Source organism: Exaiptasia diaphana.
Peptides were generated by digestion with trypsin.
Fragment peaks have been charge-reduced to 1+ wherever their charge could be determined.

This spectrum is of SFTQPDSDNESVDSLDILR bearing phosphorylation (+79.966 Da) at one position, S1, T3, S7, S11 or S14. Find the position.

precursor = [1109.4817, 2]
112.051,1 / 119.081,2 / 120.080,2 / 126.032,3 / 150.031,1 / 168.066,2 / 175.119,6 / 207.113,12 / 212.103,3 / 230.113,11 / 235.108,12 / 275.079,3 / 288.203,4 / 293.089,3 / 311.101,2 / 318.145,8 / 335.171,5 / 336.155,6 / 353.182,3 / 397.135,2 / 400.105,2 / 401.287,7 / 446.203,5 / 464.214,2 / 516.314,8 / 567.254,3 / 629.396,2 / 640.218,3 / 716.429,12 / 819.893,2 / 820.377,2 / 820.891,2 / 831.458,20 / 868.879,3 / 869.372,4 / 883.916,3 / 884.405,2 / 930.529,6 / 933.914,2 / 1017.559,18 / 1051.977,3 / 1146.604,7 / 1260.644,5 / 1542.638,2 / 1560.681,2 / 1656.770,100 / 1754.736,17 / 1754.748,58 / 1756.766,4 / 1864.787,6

Site: S7. Peptide: SFTQPDS[Phospho]DNESVDSLDILR. Putting the modification on S7 matches b(3) at 336.155, b(4) at 464.214 and y(15) at 1754.748; putting it on T3 does not. The assignment to S7 agrees with y(9) at 1017.559, y(10) at 1146.604 and y(11) at 1260.644, while the assignment to S11 does not. S7 accounts for b(2) at 235.108, b(3) at 336.155 and y(15) at 1754.748, which S1 cannot do.

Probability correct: 99%
Peak labels:
* 175.119 = y(1)
* 288.203 = y(2)
* 401.287 = y(3)
* 516.314 = y(4)
* 629.396 = y(5)
* 716.429 = y(6)
* 831.458 = y(7)
* 930.529 = y(8)
* 1017.559 = y(9)
* 1146.604 = y(10)
* 1260.644 = y(11)
* 1754.748 = y(15)
* 235.108 = b(2)
* 336.155 = b(3)
* 464.214 = b(4)
* 1656.770 = y(15)-H3PO4
* 868.879 = y(15)-H2O 2+
* 869.372 = y(15)-NH3 2+
* 1864.787 = y(16)-H2O
* 318.145 = b(3)-H2O
* 446.203 = b(4)-H2O
* 207.113 = a(2)
* 212.103 = TQ-H2O internal
* 230.113 = TQ internal
* 120.080 = immonium F